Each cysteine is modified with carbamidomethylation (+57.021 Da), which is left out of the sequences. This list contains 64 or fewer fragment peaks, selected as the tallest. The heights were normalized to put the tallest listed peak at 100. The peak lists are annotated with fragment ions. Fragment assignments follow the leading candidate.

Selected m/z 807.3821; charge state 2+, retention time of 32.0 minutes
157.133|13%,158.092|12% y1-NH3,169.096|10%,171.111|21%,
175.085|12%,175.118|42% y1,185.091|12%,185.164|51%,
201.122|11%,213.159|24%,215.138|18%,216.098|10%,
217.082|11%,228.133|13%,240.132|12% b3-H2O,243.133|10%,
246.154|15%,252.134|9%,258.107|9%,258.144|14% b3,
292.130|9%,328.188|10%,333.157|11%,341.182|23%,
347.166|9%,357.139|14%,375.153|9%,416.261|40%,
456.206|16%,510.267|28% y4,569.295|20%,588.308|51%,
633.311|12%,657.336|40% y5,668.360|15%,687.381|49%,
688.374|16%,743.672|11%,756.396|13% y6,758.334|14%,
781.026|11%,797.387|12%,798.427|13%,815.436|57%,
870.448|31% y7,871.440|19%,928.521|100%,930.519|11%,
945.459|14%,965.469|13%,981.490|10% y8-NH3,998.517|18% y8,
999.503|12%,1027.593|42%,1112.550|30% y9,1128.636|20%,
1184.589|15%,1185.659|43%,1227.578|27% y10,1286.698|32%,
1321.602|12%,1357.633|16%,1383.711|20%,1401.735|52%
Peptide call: SGIEDNQNVFSTFR [99%]
Modifications: none
Chemical formula: C69H104N20O25
Precursor mass error: +0.9 ppm
Explained intensity: 20%
Bonds covered: 9 of 13
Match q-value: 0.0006
Observed mass: 1612.750 Da

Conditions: The sample was prepared from Nicotiana benthamiana. Sample conditions: material: leaf; treatment: biotin labelling; time: 30 min; extract: streptavidin enrichment of biotinylated proteins. The digestion used trypsin. Recorded with HCD fragmentation (instrument: Q Exactive).